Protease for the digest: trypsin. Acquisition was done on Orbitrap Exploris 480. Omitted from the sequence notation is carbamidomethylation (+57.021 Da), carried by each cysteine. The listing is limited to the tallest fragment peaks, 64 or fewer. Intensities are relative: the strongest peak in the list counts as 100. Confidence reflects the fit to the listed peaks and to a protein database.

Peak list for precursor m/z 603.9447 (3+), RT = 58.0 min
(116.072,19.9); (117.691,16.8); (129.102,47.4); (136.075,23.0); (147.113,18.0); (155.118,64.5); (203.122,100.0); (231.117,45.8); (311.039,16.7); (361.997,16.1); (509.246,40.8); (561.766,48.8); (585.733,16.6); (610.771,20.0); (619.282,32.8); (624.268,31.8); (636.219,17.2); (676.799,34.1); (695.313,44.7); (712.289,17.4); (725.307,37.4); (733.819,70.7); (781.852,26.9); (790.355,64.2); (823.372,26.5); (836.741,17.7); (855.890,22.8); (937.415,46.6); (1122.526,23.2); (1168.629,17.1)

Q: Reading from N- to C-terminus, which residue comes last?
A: R = arginine.

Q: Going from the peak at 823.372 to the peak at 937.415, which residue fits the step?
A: The difference is 114.043, which corresponds to asparagine (N), residue mass 114.043.

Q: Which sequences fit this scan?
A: VMLNDN[Deamidated]GKNQADNYGR
Confidence in the match: 99%

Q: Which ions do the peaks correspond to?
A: 509.246 y4+; 624.268 y5+; 695.313 y6+; 823.372 y7+; 937.415 y8+; 1122.526 y10+; 561.766 y10++; 619.282 y11++; 676.799 y12++; 733.819 y13++; 790.355 y14++; 855.890 y15++; 231.117 b2+; 610.771 y11-NH3++; 725.307 y13-NH3++; 781.852 y14-NH3++; 203.122 a2+; 136.075 Y immonium

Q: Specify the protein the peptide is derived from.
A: Mitochondrial inner membrane m-AAA protease component YTA12 (YTA12, P40341), residues 234 to 249.

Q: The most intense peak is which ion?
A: m/z 203.122 is identified as a2+, representing the first 2 residues (VM), charge 1+, minus CO.